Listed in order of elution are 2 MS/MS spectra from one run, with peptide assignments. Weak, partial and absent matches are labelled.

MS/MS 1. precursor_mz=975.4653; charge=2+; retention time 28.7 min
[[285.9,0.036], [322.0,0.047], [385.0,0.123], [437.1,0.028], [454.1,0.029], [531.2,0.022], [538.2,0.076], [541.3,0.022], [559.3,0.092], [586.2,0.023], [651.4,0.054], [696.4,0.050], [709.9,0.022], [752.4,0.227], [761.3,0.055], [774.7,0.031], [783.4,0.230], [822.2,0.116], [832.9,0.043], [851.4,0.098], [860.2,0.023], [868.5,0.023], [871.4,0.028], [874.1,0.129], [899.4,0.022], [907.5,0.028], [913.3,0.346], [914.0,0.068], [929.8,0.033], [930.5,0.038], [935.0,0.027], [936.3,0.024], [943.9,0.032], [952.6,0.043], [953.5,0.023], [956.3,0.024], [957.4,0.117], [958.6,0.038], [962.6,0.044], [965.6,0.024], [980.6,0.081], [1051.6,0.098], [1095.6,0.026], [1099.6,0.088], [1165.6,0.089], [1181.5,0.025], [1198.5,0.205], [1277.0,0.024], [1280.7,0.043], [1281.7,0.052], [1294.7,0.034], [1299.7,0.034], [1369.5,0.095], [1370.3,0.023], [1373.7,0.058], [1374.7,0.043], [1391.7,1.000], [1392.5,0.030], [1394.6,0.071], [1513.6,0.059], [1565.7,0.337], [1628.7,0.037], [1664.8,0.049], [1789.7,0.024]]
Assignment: (+57.02)-IDVC(+71.04)PENAEVTLTDFR - likely or ID(+57.02)VC(+71.04)PENAEVTLTDFR - long shot
Identified fragments for the first candidate: [(322.0, "y2"), (437.1, "y3"), (538.2, "y4"), (651.4, "y5"), (752.4, "y6"), (851.4, "y7"), (980.6, "y8"), (1051.6, "y9"), (1165.6, "y10"), (1294.7, "y11"), (1391.7, "y12"), (696.4, "y12 2+"), (1565.7, "y13"), (783.4, "y13 2+"), (1664.8, "y14"), (832.9, "y14 2+"), (385.0, "b3"), (559.3, "b4"), (899.4, "b7"), (1099.6, "b9"), (1198.5, "b10"), (1299.7, "b11"), (1513.6, "b13"), (1628.7, "b14"), (962.6, "y8-H2O"), (1373.7, "y12-H2O"), (541.3, "b4-H2O"), (1181.5, "b10-NH3"), (1281.7, "b11-H2O"), (1394.6, "b12-H2O"), (531.2, "a4"), (871.4, "a7"), (1392.5, "y12 M+1")]

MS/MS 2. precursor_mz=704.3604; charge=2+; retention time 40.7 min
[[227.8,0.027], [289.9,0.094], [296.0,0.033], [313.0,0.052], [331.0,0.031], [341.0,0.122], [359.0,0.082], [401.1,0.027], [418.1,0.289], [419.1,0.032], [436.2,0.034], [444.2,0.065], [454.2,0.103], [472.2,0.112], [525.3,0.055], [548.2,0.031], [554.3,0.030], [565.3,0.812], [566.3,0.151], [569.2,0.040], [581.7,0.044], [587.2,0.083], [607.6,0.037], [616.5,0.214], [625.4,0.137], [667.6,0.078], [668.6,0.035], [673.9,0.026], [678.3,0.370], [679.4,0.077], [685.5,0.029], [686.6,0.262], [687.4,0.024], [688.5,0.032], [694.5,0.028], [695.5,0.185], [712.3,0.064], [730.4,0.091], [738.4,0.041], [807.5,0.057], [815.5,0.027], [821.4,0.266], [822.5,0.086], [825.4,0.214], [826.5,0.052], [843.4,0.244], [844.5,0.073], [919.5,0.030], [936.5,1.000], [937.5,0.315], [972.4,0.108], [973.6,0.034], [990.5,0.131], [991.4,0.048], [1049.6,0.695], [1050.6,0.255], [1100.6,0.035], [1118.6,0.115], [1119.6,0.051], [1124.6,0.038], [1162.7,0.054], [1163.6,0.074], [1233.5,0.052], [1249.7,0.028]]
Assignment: ASSIIDE(+14.02)LFQDR - very likely
Formula: C61H98N16O22
Protein match: Clusterin (CLU, P10909)
Species: Homo sapiens
Identified fragments: [(289.9, "y2"), (418.1, "y3"), (565.3, "y4"), (678.3, "y5"), (821.4, "y6"), (936.5, "y7"), (1049.6, "y8"), (525.3, "y8 2+"), (1162.7, "y9"), (1249.7, "y10"), (625.4, "y10 2+"), (359.0, "b4"), (472.2, "b5"), (587.2, "b6"), (730.4, "b7"), (843.4, "b8"), (990.5, "b9"), (1118.6, "b10"), (1233.5, "b11"), (401.1, "y3-NH3"), (548.2, "y4-NH3"), (616.5, "y10-H2O 2+"), (341.0, "b4-H2O"), (454.2, "b5-H2O"), (569.2, "b6-H2O"), (712.3, "b7-H2O"), (825.4, "b8-H2O"), (972.4, "b9-H2O"), (1100.6, "b10-H2O"), (444.2, "a5"), (815.5, "a8"), (695.5, "precursor-H2O 2+"), (419.1, "y3 M+1"), (566.3, "y4 M+1"), (679.4, "y5 M+1"), (822.5, "y6 M+1"), (826.5, "b8-H2O M+1"), (844.5, "b8 M+1"), (937.5, "y7 M+1"), (973.6, "b9-H2O M+1"), (991.4, "b9 M+1"), (1050.6, "y8 M+1"), (1119.6, "b10 M+1")]

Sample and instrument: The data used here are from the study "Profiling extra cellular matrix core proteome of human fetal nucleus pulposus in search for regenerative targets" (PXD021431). Sample species: Homo sapiens. Recorded for this sample: material: nucleus pulposus tissue; extract: total protein (RIPA and 2% SDS), SDS-PAGE pre-fractionated. Digestion enzyme: trypsin. Instrument: LTQ Orbitrap Velos; fragmentation: CID. Fragments were measured at unit resolution, so match them within 0.5 m/z.